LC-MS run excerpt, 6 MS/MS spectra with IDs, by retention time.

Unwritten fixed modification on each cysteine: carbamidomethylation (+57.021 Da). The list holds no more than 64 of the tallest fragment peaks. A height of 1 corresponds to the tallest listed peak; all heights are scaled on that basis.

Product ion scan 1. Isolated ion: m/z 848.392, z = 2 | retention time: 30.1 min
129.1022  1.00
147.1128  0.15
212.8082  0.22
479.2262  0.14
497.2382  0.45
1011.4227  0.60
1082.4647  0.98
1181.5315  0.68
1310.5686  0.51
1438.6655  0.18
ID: EQKEVASEEQDFEK [90%]
Measured neutral mass: 1694.769 Da
Order not shown by the fragments: E1-Q2, S7-E13
Ion assignments:
129.1022 → y1-H2O
147.1128 → y1
497.2382 → b4-H2O
1011.4227 → y8
1082.4647 → y9
1181.5315 → y10
1310.5686 → y11
1438.6655 → y12

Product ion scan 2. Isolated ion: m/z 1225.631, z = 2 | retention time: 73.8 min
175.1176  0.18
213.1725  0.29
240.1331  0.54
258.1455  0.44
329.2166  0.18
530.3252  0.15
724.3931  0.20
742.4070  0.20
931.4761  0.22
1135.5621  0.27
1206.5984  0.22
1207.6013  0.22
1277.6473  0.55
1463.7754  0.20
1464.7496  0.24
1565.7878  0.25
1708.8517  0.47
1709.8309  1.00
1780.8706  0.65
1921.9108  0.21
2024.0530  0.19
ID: VSAVADKAGSTSVAAGFAQSDELIR [90%]
Measured neutral mass: 2449.247 Da
Order not shown by the fragments: V1-A3, V4-A8, G9-T11, S12-V13, G16-F17, A18-D21, E22-I24
Ion assignments:
175.1176 → y1
240.1331 → b3-H2O
258.1455 → b3
530.3252 → y4
724.3931 → b8-H2O
742.4070 → b8
931.4761 → y8
1135.5621 → y10
1206.5984 → y11
1207.6013 → y11 M+1
1277.6473 → y12
1463.7754 → y14
1708.8517 → y17

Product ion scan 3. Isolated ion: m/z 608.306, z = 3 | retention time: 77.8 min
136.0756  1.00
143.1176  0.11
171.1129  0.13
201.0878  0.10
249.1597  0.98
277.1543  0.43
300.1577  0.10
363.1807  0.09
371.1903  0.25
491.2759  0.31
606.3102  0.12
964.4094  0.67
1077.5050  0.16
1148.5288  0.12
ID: LYVGLEAIGDADDKGMR [90%]
Measured neutral mass: 1821.896 Da
Order not shown by the fragments: L1-Y2, V3-E6, G9-D12, G15-R17
Ion assignments:
136.0756 → imm(Y)
143.1176 → int(GL-CO)
171.1129 → int(GL)
201.0878 → int(EA)
249.1597 → a2
277.1543 → b2
300.1577 → int(GLE)
363.1807 → y3
371.1903 → int(GLEA)
491.2759 → y4
606.3102 → y5
964.4094 → y9
1077.5050 → y10
1148.5288 → y11

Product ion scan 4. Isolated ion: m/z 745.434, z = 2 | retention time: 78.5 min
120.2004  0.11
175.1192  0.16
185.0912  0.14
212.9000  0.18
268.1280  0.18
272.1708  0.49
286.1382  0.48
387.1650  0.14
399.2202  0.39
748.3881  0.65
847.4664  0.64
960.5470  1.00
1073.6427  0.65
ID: TTTLILVTNTVSAR [90%]
Measured neutral mass: 1488.853 Da
Order not shown by the fragments: T1-L4, T8-A13
Ion assignments:
175.1192 → y1
185.0912 → b2-H2O
286.1382 → b3-H2O
399.2202 → b4-H2O
748.3881 → y7
847.4664 → y8
960.5470 → y9
1073.6427 → y10

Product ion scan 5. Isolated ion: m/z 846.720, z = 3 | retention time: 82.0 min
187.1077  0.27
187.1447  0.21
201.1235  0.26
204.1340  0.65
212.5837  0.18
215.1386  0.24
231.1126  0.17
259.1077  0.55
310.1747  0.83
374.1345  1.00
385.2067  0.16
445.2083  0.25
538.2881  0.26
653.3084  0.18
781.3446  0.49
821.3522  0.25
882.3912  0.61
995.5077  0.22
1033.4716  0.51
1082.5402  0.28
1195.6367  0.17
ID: (-17.03)-QFDVPEDDRAHYSAGTIDVEYK [90%]
Measured neutral mass: 2537.138 Da
Order not shown by the fragments: Q1-F2, P5-Y12, A14-I17, V19-E20, Y21-K22
Ion assignments:
187.1447 → int(TI-CO)
215.1386 → int(TI)
231.1126 → a2
259.1077 → b2
310.1747 → y2
374.1345 → b3
538.2881 → y4
653.3084 → y5
995.5077 → y9
1033.4716 → y18^2+
1082.5402 → y10

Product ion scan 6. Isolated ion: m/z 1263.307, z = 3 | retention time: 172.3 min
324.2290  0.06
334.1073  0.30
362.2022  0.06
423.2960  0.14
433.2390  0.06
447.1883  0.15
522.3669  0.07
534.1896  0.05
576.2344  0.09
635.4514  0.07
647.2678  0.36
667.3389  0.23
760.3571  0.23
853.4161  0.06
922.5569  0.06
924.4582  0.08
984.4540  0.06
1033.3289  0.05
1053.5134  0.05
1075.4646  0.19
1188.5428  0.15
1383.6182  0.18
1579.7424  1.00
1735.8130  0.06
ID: DAM(+15.99)IEAIDAEIPLLVVITEGVPVGDSAEAWAYAQSK [90%]
Measured neutral mass: 3786.899 Da
Order not shown by the fragments: D1-M3, D8-E10, P12-E19, G20-V21, P22-V23, G24-A27, A31-Y32, Q34-K36
Ion assignments:
324.2290 → int(IPL)
334.1073 → b3
362.2022 → y3
423.2960 → int(PLLV)
433.2390 → y4
447.1883 → b4
522.3669 → int(PLLVV)
576.2344 → b5
635.4514 → int(PLLVVI)
647.2678 → b6
667.3389 → y6
760.3571 → b7
853.4161 → y7
924.4582 → y8
1053.5134 → y9
1075.4646 → b10
1188.5428 → b11
1383.6182 → y13
1579.7424 → y15
1735.8130 → y17

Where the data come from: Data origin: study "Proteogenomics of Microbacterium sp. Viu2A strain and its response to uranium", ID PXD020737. Sample species: Microbacterium sp. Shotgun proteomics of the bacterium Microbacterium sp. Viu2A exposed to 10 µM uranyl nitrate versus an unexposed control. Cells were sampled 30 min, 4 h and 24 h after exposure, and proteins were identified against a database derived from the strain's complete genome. Sample details: strain: Viu2A. Protease used: trypsin. Run on Q Exactive HF.